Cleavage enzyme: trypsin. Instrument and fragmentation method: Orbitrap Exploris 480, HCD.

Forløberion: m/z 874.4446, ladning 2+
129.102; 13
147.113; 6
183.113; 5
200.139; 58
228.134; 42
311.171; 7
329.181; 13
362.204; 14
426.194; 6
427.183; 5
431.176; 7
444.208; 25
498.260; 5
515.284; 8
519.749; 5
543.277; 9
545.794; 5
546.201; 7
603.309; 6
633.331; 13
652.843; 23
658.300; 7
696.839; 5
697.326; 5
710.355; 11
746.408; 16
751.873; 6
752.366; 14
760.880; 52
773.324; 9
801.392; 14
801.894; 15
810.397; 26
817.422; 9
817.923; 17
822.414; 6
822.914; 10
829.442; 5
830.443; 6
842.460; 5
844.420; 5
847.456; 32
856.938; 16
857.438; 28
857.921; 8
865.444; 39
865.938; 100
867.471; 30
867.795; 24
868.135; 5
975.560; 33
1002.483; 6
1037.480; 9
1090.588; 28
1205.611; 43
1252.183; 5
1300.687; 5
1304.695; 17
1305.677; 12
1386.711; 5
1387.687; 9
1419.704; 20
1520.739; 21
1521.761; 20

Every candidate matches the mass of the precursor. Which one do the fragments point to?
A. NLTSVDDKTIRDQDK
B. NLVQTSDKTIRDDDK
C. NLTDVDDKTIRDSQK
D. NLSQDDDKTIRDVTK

C
b and y ions matched in the spectrum: 10 for A, 6 for B, 25 for C and 7 for D.

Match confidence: secure
Marked peaks:
129.102  y_1-H2O
147.113  y_1
200.139  a_2
228.134  b_2
311.171  b_3-H2O
329.181  b_3
362.204  y_3
426.194  b_4-H2O
427.183  b_4-NH3
431.176  TDVD internal
444.208  b_4
515.284  a_5
543.277  b_5
545.794  y_9^2
603.309  y_10^2
633.331  y_5
652.843  y_11^2
658.300  b_6
710.355  y_12^2
746.408  y_6
751.873  y_13-H2O^2
752.366  y_13-NH3^2
760.880  y_13^2
773.324  b_7
801.392  b_14^2
801.894  b_14^2 M+1
817.422  y_14^2
817.923  y_14^2 M+1
829.442  y_7-H2O
830.443  y_7-NH3
847.456  y_7
865.444  prec-H2O^2
865.938  prec-NH3^2
975.560  y_8
1002.483  b_9
1090.588  y_9
1205.611  y_10
1304.695  y_11
1419.704  y_12
1520.739  y_13